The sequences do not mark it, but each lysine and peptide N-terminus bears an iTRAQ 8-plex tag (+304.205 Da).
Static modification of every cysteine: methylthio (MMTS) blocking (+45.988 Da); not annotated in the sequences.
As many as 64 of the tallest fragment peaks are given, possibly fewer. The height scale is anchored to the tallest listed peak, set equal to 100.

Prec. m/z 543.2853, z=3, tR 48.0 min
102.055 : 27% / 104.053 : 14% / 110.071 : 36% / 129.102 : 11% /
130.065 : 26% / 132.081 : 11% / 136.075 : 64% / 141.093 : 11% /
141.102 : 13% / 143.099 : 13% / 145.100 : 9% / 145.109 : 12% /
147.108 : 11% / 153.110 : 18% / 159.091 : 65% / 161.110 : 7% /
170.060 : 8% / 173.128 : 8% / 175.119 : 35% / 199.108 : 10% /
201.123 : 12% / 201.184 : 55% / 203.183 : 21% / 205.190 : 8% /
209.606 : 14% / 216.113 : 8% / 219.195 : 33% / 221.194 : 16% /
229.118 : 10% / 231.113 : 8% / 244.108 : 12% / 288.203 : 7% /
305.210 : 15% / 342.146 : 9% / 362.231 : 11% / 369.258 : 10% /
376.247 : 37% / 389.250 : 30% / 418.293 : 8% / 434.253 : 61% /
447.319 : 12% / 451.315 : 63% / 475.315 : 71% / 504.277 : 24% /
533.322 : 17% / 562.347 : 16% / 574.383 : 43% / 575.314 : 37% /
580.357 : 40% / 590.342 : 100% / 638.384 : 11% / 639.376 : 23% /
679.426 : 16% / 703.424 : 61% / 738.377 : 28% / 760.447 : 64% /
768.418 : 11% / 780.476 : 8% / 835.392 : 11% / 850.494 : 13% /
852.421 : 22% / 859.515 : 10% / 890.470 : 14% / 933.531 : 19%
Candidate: EVGWNYADTIR, probability 0.99
PTMs: only the fixed ones | Molecular formula: C66[13C]7H110N19[15N]O22 | Calculated mass: 1626.8309 Da | Error: +2.0 ppm | Explained intensity: 38% | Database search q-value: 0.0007 | Neutral mass: 1626.834 Da | Residues the ladder does not order: none
Peak labels: y1 +R at 175.12; y2 +I at 288.20; y3 +T at 389.25; y4 +D at 504.28; y5 +A at 575.31; y6 +Y at 738.38; y7 +N at 852.42; b1 +E at 434.25; b2 +V at 533.32; b3 +G at 590.34; b5 +WN at 890.47; y7-NH3 at 835.39; a3 at 562.35; imm E at 102.06; imm Y at 136.08; imm W at 159.09; whole tag at 305.21
Probably co-isolated: AVVEFTVEK [z=3] - y1 at 451.32; b2 at 475.32; b3 at 574.38; y2 at 580.36; y3 at 679.43; b4 at 703.42; y4 at 780.48; b5 at 850.49

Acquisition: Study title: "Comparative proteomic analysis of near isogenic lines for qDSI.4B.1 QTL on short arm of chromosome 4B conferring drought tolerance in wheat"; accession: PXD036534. The analysed material came from Triticum aestivum. Proteolytic enzyme: trypsin. Instrument for these spectra: Q Exactive HF.